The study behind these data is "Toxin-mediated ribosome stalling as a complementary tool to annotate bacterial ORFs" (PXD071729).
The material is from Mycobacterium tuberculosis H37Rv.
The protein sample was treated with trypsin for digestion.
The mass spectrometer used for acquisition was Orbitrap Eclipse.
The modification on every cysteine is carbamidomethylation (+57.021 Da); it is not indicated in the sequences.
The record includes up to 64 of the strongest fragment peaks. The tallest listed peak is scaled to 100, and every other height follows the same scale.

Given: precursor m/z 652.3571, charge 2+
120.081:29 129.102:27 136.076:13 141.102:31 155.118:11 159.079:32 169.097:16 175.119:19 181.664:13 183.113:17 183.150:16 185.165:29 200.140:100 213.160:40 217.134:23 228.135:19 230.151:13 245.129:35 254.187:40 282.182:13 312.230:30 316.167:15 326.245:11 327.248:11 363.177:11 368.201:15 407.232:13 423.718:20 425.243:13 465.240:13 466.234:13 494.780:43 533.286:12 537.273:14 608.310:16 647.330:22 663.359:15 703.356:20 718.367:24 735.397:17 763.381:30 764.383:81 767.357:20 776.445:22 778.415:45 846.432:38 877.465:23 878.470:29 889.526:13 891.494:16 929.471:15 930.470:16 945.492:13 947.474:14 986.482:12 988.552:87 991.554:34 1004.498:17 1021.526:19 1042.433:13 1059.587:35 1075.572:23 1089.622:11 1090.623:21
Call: FPAPLGLAAGFDK
Estimated confidence: near certain
Formula: C63H94N14O16 | Theoretical neutral mass: 1302.6972 Da | Explained intensity: 27% | Bond coverage: 7 of 12 | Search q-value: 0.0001 | Stretches of unproven order: F1-P2, G6-L7, G10-K13
Interpreted peaks:
120.081 29 F immonium
129.102 27 y1-H2O+
136.076 13 ?
141.102 31 ?
155.118 11 ?
159.079 32 ?
169.097 16 ?
175.119 19 ?
181.664 13 ?
183.113 17 ?
183.150 16 ?
185.165 29 ?
200.140 100 ?
213.160 40 ?
217.134 23 a2+
228.135 19 ?
230.151 13 ?
245.129 35 b2+
254.187 40 ?
282.182 13 APL internal
312.230 30 ?
316.167 15 b3+
326.245 11 ?
327.248 11 ?
363.177 11 ?
368.201 15 ?
407.232 13 ?
423.718 20 ?
425.243 13 ?
465.240 13 ?
466.234 13 y4+
494.780 43 y10++
533.286 12 ?
537.273 14 y5+
608.310 16 y6+
647.330 22 ?
663.359 15 ?
703.356 20 ?
718.367 24 ?
735.397 17 ?
763.381 30 ?
764.383 81 ?
767.357 20 ?
776.445 22 ?
778.415 45 y8+
846.432 38 ?
877.465 23 ?
878.470 29 ?
889.526 13 ?
891.494 16 y9+
929.471 15 ?
930.470 16 ?
945.492 13 ?
947.474 14 ?
986.482 12 ?
988.552 87 y10+
991.554 34 ?
1004.498 17 ?
1021.526 19 ?
1042.433 13 ?
1059.587 35 y11+
1075.572 23 ?
1089.622 11 ?
1090.623 21 ?